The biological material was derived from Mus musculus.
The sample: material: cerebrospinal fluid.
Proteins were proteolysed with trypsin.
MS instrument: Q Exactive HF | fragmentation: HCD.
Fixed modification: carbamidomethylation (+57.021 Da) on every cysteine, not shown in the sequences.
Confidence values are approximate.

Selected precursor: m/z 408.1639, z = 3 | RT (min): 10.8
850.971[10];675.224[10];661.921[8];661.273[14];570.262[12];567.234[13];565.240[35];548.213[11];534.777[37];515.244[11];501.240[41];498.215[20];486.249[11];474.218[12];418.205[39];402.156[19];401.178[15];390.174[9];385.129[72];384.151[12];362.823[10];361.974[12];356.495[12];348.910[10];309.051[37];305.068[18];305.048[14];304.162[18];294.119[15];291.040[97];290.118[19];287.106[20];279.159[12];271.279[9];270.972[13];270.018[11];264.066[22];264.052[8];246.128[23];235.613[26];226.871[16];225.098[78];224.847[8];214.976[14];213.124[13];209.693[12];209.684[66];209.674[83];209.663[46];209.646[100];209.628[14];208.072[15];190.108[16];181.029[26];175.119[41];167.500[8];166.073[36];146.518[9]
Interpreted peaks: 175.119 is y1 +R, 304.162 is y2 +E, 418.205 is y3 +N, 565.240 is y4 +M[Oxidation], 225.098 is b2 +SH, 385.129 is b3 +C, 498.215 is b4 +I, 401.178 is y3-NH3, 501.240 is y4-CH4SO, 548.213 is y4-NH3, 661.273 is y5-CH4SO, 402.156 is precursor-H2O+++
Suggested sequence: SHCICM[Oxidation]NER
Confidence: confident, 99%
Formula: C45H75N17O17S3 | Monoisotopic mass: 1221.4689 Da | Share of listed intensity explained: 28% | Backbone bonds with an ion: 7 of 8 | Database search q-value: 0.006 | Protein's organism: Mus musculus | Measured neutral mass: 1221.470 Da